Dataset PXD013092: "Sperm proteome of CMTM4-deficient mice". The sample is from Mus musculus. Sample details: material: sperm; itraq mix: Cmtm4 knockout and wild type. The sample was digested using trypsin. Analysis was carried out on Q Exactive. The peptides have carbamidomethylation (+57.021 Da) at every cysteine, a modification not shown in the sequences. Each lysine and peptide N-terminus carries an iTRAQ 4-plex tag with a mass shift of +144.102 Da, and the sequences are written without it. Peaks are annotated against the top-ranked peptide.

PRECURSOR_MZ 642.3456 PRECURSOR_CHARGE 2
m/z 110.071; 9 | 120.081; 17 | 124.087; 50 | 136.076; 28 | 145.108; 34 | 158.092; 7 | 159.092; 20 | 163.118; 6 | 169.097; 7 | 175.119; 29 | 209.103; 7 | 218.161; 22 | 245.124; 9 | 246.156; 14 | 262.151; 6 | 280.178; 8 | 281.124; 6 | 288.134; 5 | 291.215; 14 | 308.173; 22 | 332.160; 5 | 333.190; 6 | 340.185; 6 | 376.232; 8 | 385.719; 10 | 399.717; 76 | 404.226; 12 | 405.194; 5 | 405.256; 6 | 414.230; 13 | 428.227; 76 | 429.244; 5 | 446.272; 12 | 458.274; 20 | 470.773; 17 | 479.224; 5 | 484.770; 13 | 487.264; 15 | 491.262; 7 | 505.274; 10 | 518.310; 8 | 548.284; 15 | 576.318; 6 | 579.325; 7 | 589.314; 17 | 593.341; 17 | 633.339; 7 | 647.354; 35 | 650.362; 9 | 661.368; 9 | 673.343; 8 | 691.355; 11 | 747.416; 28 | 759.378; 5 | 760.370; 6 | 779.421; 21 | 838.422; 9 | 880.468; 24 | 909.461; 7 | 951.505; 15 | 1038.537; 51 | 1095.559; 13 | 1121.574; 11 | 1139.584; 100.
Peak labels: y1 (175.119), y2 (262.151), y4 (446.272), y5 (593.341), y6 (779.421), y7 (880.468), y8 (951.505), y9 (1038.537), b1 (246.156), b2 (333.190), b3 (404.226), b4 (505.274), b5 (691.355), b6 (838.422), b7 (909.461), y1-17 (158.092), y2-17 (245.124), y4-17 (429.244), y5-17 (576.318), b4-18 (487.264), b5-18 (673.343), a1 (218.161), a3 (376.232), prec-18^2 (633.339), int WFA (405.194), Imm-F (120.081), Imm-W (159.092), tag ion (145.108)
Candidates, best first:
  TSATWFALSR (prob. 99%)
Formula: C56[13C]3H90N15[15N]O16 | Calculated monoisotopic mass: 1282.6792 Da | Mass error: -2.0 ppm | Explained intensity: 37% | Cleavages seen: 9 of 9 | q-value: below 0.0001 | From protein: Sodium/potassium-transporting ATPase subunit alpha-1 (Atp1a1, Q8VDN2) | Location: 414-423 | Taxon: Mus musculus